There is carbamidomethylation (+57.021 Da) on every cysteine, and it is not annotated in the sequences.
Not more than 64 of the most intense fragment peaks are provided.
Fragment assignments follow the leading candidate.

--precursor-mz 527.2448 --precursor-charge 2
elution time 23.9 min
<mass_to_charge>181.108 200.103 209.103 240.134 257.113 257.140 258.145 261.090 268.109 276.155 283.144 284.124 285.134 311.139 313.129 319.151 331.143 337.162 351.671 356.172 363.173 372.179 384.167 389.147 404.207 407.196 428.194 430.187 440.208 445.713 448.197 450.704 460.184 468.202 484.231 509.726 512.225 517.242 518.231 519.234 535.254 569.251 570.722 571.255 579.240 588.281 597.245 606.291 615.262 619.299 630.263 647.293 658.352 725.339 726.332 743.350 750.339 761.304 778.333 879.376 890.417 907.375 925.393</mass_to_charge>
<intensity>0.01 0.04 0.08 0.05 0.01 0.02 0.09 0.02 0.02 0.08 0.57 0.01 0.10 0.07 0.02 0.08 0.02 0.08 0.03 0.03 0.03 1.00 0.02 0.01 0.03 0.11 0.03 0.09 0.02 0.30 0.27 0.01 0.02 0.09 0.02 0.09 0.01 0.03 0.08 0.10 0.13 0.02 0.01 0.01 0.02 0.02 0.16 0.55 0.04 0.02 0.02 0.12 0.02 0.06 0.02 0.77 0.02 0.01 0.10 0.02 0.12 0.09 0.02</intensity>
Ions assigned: 181.11 (int HA-28) | 200.10 (int AQ) | 209.10 (int HA) | 257.14 (int FH-28) | 258.15 (y2-18) | 261.09 (int ME) | 276.16 (y2) | 283.14 (a2) | 285.13 (int FH) | 311.14 (b2) | 331.14 (int AQM) | 337.16 (int HAQ) | 356.17 (int FHA) | 363.17 (y6-18^2+) | 372.18 (y6^2+) | 389.15 (int QME) | 407.20 (y3) | 430.19 (b3-18) | 445.71 (y7^2+) | 448.20 (b3) | 460.18 (int AQME) | 468.20 (int HAQM) | 484.23 (int FHAQ) | 517.24 (y4-18) | 519.23 (b4) | 535.25 (y4) | 588.28 (y5-18) | 606.29 (y5) | 619.30 (a5) | 630.26 (b5-17) | 647.29 (b5) | 725.34 (y6-18) | 743.35 (y6) | 750.34 (a6) | 761.30 (b6-17) | 778.33 (b6) | 879.38 (a7) | 890.42 (y7) | 907.38 (b7)
Call: YFHAQMEK
Reliability: 99%
Modified residues: none; Elemental formula: C48H68N12O13S; Calculated mass: 1052.4750 Da; Mass error: +0.1 ppm; Share of listed intensity explained: 87%; Bond coverage: 7 of 7; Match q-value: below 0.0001; Protein match: V-type proton ATPase subunit a (CTHT_0006730, G0RYH7); Location: 71-78; Order taken from the database: none

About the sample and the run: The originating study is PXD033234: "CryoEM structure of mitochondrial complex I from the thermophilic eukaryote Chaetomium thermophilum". Sample source (organism): Thermochaetoides thermophila. The sample: material: purified mitochondrial complex I. Proteins were digested with trypsin. The fragmentation method was HCD, and the measurements were made on Orbitrap Fusion Lumos.